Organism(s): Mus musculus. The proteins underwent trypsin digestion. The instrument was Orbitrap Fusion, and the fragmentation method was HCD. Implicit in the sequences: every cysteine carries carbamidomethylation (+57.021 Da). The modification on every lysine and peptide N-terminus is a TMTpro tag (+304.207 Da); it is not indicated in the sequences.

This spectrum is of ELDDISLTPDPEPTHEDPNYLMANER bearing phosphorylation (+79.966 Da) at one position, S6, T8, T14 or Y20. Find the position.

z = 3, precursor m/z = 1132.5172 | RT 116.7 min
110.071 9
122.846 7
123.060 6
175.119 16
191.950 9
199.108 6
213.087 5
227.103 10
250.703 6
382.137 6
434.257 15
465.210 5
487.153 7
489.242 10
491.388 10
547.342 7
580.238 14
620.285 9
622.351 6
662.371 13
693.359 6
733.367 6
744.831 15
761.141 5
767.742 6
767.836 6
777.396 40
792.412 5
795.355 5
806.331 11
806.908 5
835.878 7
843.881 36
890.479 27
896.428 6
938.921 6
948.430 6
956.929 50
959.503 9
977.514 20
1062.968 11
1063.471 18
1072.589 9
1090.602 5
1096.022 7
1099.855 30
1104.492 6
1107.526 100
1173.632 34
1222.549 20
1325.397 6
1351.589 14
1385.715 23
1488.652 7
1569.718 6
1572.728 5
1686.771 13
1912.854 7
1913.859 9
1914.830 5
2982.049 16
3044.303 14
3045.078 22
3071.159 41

The modification is located at T8, i.e. ELDDISLT(ph)PDPEPTHEDPNYLMANER. Looking at b6+ at 977.514 and b7+ at 1090.602, the match is with T8, not with S6. Compatible with y14++ at 843.881, y16++ at 956.929 and y14+ at 1686.771: T8. Not compatible: T14. Take y14++ at 843.881, y16++ at 956.929 and y9+ at 1107.526: this evidence fits T8 and not Y20.

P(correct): 99%
Assigned peaks: 110.071 -> imm(H), 175.119 -> y1+, 199.108 -> int. PT, 213.087 -> int. PD, 227.103 -> int. PE, 382.137 -> int. SLT(ph), 434.257 -> b1+, 465.210 -> int. EPTH, 489.242 -> y4+, 547.342 -> b2+, 580.238 -> int. PTHED, 620.285 -> y5+, 662.371 -> b3+, 733.367 -> y6+, 744.831 -> y12++, 777.396 -> b4+, 795.355 -> y13++, 843.881 -> y14++, 890.479 -> b5+, 896.428 -> y7+, 956.929 -> y16++, 959.503 -> b6-H2O+, 977.514 -> b6+, 1062.968 -> y18++, 1063.471 -> y18++ isotope, 1072.589 -> b7-H2O+, 1090.602 -> b7+, 1096.022 -> b17-H3PO4++, 1099.855 -> prec-H3PO4+++, 1104.492 -> y19-H3PO4++, 1107.526 -> y9+, 1173.632 -> b8-H3PO4+, 1222.549 -> y10+, 1351.589 -> y11+, 1385.715 -> b10-H3PO4+, 1488.652 -> y12+, 1686.771 -> y14+, 1912.854 -> y16+, 1913.859 -> y16+ isotope